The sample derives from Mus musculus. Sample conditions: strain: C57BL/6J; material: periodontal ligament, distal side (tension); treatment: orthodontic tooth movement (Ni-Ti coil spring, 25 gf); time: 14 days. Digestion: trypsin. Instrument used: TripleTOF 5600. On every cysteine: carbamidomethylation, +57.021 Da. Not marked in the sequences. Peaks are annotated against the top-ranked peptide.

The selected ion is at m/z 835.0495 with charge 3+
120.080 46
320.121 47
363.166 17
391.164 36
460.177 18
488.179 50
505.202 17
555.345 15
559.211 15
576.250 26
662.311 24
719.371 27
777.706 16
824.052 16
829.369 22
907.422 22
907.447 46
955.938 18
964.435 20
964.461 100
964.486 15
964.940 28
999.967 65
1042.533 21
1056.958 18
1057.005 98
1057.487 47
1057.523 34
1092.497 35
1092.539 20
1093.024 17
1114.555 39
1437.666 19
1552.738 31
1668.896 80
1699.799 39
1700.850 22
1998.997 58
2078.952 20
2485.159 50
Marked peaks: {"719.371": "y12++", "1552.738": "y13 +D", "1699.799": "y14 +F", "907.422": "y15++ +N", "964.461": "y16++ +N", "999.967": "y17++ +A", "1057.005": "y18++ +N", "1092.497": "y19++ +A", "320.121": "b3 +GDF", "391.164": "b4 +A", "505.202": "b5 +N", "576.250": "b6 +A", "1042.533": "y9-NH3", "955.938": "y16-NH3++", "488.179": "b5-NH3", "559.211": "b6-NH3", "363.166": "a4", "829.369": "p-NH3+++", "120.080": "imm F"}
Top hit: GDFANANNFDNTYGQVSEDLRR - high
Molecular formula: C105H155N33O39 | Calculated monoisotopic mass: 2502.1160 Da | Precursor mass error: +4.3 ppm | Bond coverage: 8 of 21 | Order not shown by the fragments: G1-F3, N11-R22